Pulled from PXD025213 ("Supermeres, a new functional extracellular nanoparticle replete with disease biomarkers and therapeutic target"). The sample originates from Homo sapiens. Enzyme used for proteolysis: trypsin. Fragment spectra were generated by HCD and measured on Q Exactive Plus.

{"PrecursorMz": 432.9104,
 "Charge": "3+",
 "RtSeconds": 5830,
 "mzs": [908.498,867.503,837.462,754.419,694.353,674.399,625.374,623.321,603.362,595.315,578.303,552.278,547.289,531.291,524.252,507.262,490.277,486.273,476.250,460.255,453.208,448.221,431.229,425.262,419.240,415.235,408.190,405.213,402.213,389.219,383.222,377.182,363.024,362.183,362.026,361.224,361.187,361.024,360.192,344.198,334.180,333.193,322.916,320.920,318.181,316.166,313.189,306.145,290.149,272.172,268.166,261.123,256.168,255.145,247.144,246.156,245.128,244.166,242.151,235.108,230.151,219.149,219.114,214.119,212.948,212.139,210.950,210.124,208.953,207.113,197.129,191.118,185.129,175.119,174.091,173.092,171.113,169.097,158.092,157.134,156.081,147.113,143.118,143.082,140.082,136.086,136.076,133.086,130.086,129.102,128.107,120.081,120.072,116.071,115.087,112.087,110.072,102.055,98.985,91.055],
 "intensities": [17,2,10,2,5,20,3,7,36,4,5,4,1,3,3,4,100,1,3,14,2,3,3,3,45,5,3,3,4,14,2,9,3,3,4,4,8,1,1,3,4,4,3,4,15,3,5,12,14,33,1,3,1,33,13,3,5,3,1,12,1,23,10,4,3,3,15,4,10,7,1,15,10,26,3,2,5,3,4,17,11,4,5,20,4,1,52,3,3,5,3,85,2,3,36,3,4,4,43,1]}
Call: AAFVAYALAFPR, 0.99
Chemical formula: C64H93N15O14; Calculated mass: 1295.7026 Da; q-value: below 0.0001; From protein: Nicotinate phosphoribosyltransferase (NAPRT, Q6XQN6); Position in protein: 270-281; Taxon: Homo sapiens; Observed mass: 1295.709 Da; Order not shown by the fragments: none
Marked peaks: 112.087 imm. R-17, 115.087 a2, 120.081 imm. F, 136.076 imm. Y, 143.082 b2, 143.118 int(VA-28), 157.134 int(AL-28), 158.092 y1-17, 171.113 int(VA), 175.119 y1, 185.129 int(AL), 191.118 int(AF-28), 207.113 int(AY-28), 210.124 y3(2+), 219.114 int(AF), 219.149 int(FV-28), 235.108 int(AY), 245.128 int(FP), 247.144 int(FV), 255.145 y2-17, 256.168 int(ALA), 272.172 y2, 290.149 b3, 306.145 int(AYA), 316.166 int(AFP), 318.181 int(AFV), 361.224 a4, 389.219 b4, 402.213 y3-17, 405.213 int(VAYA), 419.240 y3, 460.255 b5, 490.277 y4, 603.362 y5, 623.321 b6, 674.399 y6, 694.353 b7, 837.462 y7, 908.498 y8